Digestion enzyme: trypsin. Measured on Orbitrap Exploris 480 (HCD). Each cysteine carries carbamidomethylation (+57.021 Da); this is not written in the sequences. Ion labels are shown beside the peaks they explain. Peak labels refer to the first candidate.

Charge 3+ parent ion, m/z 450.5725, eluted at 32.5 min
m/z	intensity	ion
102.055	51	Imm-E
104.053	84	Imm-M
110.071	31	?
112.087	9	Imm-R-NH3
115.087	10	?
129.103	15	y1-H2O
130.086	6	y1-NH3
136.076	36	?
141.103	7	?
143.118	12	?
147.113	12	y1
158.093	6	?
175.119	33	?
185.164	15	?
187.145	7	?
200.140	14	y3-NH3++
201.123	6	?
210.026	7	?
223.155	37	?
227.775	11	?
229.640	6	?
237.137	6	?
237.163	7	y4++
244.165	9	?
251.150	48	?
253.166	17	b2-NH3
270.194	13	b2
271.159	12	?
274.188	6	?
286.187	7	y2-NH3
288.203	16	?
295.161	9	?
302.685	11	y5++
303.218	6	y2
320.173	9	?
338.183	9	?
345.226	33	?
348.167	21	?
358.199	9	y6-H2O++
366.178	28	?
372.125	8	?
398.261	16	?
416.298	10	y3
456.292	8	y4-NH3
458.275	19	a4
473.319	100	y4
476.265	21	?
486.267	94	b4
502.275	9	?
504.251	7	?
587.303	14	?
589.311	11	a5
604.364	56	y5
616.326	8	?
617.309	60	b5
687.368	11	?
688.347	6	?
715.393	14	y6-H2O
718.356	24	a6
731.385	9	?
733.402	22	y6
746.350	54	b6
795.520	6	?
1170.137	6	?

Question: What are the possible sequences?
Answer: LRSEMEMGLRK
Posterior probability: 0.99